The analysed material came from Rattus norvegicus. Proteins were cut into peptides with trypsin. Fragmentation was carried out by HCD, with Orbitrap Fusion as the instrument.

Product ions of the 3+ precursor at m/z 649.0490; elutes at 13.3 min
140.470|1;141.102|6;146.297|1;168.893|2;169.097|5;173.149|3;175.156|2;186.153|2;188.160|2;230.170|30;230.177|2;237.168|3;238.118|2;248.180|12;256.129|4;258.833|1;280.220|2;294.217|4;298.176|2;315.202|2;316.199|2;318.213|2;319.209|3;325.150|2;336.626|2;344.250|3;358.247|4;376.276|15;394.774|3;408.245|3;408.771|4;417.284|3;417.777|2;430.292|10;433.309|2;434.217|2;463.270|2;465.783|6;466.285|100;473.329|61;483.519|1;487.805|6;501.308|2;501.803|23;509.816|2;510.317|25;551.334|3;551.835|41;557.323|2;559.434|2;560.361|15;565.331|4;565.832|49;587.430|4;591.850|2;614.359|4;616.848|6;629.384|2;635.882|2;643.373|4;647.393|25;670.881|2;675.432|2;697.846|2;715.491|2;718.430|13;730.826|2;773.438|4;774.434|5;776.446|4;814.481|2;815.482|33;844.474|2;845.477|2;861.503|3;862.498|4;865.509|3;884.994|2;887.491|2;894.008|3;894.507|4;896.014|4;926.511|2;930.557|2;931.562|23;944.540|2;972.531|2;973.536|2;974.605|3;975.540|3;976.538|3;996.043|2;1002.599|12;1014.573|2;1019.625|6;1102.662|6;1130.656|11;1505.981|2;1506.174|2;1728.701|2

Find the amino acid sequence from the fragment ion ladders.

Precursor m/z = 649.0490, charge = 3+, neutral mass = 1944.125 Da.

y ladder, read from the C-terminal end, beginning with water plus a proton (19.018):
y1 376.276: +357.258 = K(+229.16)
y2 473.329: +97.053 = P
y3 560.361: +87.032 = S
y4 647.393: +87.032 = S
y5 718.430: +71.037 = A
y6 815.482: +97.052 = P
y8 1014.573: +199.091 = tentatively A + Q, order unknown
Beyond the last y ion, up to the whole peptide (MH+): 930.56 = an open gap

For the b series, read from the N-terminus and start from a proton (1.007):
b1 587.430: +586.423 = K(+229.16) with the terminal +229.16
b2 715.491: +128.061 = Q
b4 931.562: +216.071 = tentatively D + T, or E + S, order unknown
b5 1002.599: +71.037 = A
b6 1130.656: +128.057 = Q

Partial sequence: [TMT6plex]-K[TMT6plex]Q(216.071 Da)AQPASSPK[TMT6plex].

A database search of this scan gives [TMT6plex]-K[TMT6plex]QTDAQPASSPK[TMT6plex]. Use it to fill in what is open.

TD weighs 216.075, for the gap of 216.071.
Its calculated mass is 1944.125 Da, and the precursor gives 1944.125.

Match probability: 99%
Labelled peaks: y1 at 376.276, y2 at 473.329, y2++ at 237.168, y3 at 560.361, y4 at 647.393, y5 at 718.430, y6 at 815.482, y6++ at 408.245, y8 at 1014.573, b1 at 587.430, b1++ at 294.217, b2 at 715.491, b2++ at 358.247, b3++ at 408.771, b4 at 931.562, b4++ at 466.285, b5 at 1002.599, b5++ at 501.803, b6 at 1130.656, b6++ at 565.832, b7++ at 614.359, y4-H2O at 629.384, y7-NH3 at 926.511, y7-H2O++ at 463.270, b6-NH3++ at 557.323, a1 at 559.434, a5 at 974.605, a6 at 1102.662, precursor-NH3+++ at 643.373, int PA-CO at 141.102, int PA at 169.097, int PAS-H2O at 238.118, int PAS at 256.129, intact tag at 230.170